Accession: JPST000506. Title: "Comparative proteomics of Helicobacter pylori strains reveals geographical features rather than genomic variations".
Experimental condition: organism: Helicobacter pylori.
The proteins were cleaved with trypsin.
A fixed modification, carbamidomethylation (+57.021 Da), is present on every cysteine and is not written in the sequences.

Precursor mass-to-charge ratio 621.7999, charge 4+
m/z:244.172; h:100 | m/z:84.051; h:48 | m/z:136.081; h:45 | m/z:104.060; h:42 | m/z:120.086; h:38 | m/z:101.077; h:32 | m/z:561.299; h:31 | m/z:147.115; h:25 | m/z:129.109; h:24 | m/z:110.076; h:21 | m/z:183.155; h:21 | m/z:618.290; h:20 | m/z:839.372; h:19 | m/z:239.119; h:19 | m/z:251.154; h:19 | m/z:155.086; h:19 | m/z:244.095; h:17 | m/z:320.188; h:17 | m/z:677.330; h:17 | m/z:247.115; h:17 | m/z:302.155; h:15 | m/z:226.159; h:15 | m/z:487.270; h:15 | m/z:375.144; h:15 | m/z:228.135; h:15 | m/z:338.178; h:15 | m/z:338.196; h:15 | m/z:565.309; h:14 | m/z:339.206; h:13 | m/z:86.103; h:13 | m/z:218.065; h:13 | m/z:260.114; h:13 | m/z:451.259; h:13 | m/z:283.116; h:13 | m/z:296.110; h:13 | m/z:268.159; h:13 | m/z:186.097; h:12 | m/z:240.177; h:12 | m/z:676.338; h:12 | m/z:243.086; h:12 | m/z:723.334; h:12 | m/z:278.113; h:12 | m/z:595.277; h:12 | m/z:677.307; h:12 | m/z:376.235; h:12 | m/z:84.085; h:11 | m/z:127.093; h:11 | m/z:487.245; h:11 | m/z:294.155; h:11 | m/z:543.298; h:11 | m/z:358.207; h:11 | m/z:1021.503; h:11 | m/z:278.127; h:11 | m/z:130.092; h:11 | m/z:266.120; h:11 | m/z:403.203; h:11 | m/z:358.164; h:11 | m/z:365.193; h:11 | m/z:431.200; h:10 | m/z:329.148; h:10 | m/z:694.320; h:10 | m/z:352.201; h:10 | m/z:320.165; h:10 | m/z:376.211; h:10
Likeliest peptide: VTHLNEQAQGPIQSSFEMGADPK (0.90)
Mods: none; Calculated mass: 2483.1751 Da; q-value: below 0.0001; Order not fixed by the main ion series: V1-H3, E6-Q9, G10-E17, G19-D21
Fragment ions: y1 147.12; internal-GAD 244.10; y2 244.17; b3-18 320.17; internal-EQA 329.15; b3 338.18; internal-PIQ 339.21; internal-THL 352.20; internal-HLN 365.19; b7-17^2 403.20; b4 451.26; y5 487.25; b5 565.31; y6 618.29; b6-18 676.34; b6-17 677.33; y14-18^2 723.33; b9 1021.50